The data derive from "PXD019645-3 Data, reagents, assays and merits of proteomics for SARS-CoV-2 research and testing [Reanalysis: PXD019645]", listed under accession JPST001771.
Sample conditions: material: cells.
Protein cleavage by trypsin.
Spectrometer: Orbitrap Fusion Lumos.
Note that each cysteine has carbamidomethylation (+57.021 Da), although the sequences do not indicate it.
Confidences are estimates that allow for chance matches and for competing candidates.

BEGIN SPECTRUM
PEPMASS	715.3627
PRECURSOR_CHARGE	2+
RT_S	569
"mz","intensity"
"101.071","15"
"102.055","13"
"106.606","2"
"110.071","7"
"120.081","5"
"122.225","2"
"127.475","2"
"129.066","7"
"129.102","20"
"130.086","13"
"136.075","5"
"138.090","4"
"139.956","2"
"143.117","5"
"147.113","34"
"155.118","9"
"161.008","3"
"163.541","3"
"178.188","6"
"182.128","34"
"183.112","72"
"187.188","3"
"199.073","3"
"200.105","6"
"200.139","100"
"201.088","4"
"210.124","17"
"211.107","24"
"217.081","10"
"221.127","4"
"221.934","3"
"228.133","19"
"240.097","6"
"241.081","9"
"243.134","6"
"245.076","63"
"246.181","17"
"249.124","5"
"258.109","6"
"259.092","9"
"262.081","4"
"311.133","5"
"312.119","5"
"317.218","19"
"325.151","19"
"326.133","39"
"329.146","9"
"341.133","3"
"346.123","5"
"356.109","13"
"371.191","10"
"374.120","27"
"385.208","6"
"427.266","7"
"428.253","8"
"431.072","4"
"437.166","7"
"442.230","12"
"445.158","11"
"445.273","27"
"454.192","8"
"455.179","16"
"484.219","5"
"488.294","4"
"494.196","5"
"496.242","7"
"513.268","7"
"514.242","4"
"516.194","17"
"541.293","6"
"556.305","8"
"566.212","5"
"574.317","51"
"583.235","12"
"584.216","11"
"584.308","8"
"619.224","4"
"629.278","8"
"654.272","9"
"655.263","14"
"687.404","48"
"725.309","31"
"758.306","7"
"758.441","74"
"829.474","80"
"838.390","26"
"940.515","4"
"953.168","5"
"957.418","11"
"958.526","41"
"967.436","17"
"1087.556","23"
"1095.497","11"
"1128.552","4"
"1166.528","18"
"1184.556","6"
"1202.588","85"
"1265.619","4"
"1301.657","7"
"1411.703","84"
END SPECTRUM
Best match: QVDEEAALEQAVK
Confidence in the match: 0.99
Chemical formula: C60H100N16O24 | Error: +0.8 ppm | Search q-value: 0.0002 | Precursor neutral mass: 1428.711 Da
Peaks accounted for:
147.113 y1
246.181 y2
317.218 y3
445.273 y4
574.317 y5
687.404 y6
758.441 y7
829.474 y8
958.526 y9
1087.556 y10
1202.588 y11
1301.657 y12
228.133 b2
1184.556 b11
129.102 y1-H2O
130.086 y1-NH3
427.266 y4-H2O
428.253 y4-NH3
556.305 y5-H2O
940.515 y9-H2O
210.124 b2-H2O
211.107 b2-NH3
325.151 b3-H2O
326.133 b3-NH3
454.192 b4-H2O
455.179 b4-NH3
583.235 b5-H2O
584.216 b5-NH3
654.272 b6-H2O
655.263 b6-NH3
725.309 b7-H2O
838.390 b8-H2O
967.436 b9-H2O
1095.497 b10-H2O
1166.528 b11-H2O
1265.619 b12-H2O
101.071 a1
200.139 a2
200.105 internal QA
201.088 internal EA
217.081 internal DE-CO
240.097 internal EQ-H2O
241.081 internal EE-H2O
243.134 internal LE
245.076 internal DE
258.109 internal EQ
259.092 internal EE
311.133 internal EQA-H2O
329.146 internal EQA
356.109 internal DEE-H2O
371.191 internal LEQ
374.120 internal DEE
385.208 internal EAAL
442.230 internal ALEQ
445.158 internal DEEA
102.055 immonium E